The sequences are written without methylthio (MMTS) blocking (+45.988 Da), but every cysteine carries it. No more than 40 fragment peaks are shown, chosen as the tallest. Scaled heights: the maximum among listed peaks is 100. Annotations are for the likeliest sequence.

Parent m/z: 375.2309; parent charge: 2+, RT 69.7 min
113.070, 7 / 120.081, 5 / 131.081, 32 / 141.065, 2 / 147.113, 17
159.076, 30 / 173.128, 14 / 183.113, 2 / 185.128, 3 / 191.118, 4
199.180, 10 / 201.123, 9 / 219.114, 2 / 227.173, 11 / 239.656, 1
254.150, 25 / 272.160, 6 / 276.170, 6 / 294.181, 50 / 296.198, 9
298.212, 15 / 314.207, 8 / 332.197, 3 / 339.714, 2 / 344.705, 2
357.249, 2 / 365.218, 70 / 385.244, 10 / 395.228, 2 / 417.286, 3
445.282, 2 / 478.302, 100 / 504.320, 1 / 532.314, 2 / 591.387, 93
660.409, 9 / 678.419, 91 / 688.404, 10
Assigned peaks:
m/z 120.081: imm. F
m/z 131.081: a2
m/z 141.065: b2-18
m/z 147.113: y1
m/z 159.076: b2
m/z 173.128: int SL-28
m/z 183.113: int SL-18
m/z 185.128: int LA
m/z 191.118: int AF-28
m/z 199.180: int LL-28
m/z 201.123: int SL
m/z 219.114: int AF
m/z 227.173: int LL
m/z 239.656: y4(2+)
m/z 254.150: b3-18
m/z 272.160: b3
m/z 276.170: y2-18
m/z 294.181: y2
m/z 296.198: y5(2+)
m/z 298.212: int LLA
m/z 314.207: int SLL
m/z 332.197: int LAF
m/z 339.714: y6(2+)
m/z 357.249: a4
m/z 365.218: y3
m/z 385.244: b4
m/z 445.282: int LLAF
m/z 478.302: y4
m/z 591.387: y5
m/z 660.409: y6-18
m/z 678.419: y6
What it could be:
#1 ASLLAFK	99%
Modified residues: none; Calculated monoisotopic mass: 748.4483 Da; Error: -1.4 ppm; Intensity explained: 96%; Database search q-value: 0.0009; Precursor neutral mass: 748.447 Da; Stretches of unproven order: none

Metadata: The sample derives from Paramecium triaurelia. The sample: strain: 51; material: whole cells; time: about 1.5 h before onset of autogamy; extract: anti-FLAG immunoprecipitation. Cleavage enzyme: trypsin. Spectra were acquired on LTQ Orbitrap Elite.